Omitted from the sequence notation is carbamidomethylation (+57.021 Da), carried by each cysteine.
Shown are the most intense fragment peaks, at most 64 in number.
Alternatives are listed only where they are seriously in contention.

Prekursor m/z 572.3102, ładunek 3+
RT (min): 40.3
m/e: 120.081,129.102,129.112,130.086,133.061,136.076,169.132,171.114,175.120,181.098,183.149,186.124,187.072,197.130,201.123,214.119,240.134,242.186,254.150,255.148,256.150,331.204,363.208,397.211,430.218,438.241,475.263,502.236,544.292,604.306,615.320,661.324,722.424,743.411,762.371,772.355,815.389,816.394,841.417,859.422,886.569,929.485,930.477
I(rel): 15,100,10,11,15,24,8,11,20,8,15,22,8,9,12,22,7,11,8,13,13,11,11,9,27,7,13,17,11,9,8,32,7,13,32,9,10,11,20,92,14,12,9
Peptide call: IKPLGSM[+15.9949]IPTGETQAR 0.65; IKP[+15.9949]LGSMIPTGETQAR 0.30
The peaks do not settle the modification site.
Taxon: Homo sapiens
Annotated peaks, assuming the first: 129.112 imm. R | 175.120 y1 | 242.186 b2 | 363.208 b7-H2O++ | 430.218 y8++ | 475.263 y4 | 502.236 int(PLGSM[+15.9949]) | 604.306 y5 | 615.320 int(PLGSM[+15.9949]I) | 661.324 y6 | 743.411 b7 | 762.371 y7 | 841.417 y8-H2O | 859.422 y8

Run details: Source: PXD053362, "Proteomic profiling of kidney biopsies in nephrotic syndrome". Sampled organism(s): Homo sapiens. Experimental condition: material: laser-microdissected kidney biopsy tissue (FFPE); clinical group: idiopathic nephrotic syndrome. Proteolysis was carried out with trypsin. Mass spectrometer: Orbitrap Exploris 480. Fragmentation method: HCD.